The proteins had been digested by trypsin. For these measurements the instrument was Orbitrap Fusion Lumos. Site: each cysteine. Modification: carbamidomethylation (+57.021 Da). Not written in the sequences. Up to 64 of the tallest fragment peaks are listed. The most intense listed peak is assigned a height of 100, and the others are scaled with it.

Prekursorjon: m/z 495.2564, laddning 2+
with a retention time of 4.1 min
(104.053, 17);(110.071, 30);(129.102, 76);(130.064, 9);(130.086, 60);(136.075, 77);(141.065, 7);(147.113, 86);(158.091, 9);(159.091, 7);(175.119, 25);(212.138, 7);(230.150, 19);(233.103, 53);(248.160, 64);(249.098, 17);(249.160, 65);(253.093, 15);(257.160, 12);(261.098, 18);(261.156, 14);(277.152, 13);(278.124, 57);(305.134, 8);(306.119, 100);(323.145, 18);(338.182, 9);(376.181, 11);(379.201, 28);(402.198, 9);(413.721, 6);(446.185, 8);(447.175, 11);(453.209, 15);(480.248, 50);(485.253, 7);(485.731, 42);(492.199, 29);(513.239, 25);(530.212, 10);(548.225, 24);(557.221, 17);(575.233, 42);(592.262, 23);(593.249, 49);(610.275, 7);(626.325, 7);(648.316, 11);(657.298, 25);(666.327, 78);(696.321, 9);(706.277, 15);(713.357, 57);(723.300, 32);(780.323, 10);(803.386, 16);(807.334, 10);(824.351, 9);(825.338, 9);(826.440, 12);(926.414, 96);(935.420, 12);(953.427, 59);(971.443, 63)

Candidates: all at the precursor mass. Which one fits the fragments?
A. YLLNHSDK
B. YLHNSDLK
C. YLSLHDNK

C
Matched b and y ions per candidate: 5 for A, 5 for B and 9 for C.

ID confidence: high
Fragment matches: 147.113 y1 | 261.156 y2 | 376.181 y3 | 513.239 y4 | 626.325 y5 | 713.357 y6 | 826.440 y7 | 413.721 y7(2+) | 277.152 b2 | 129.102 y1-H2O | 130.086 y1-NH3 | 249.160 a2 | 338.182 internal-SLH | 453.209 internal-SLHD | 110.071 imm(H) | 136.075 imm(Y)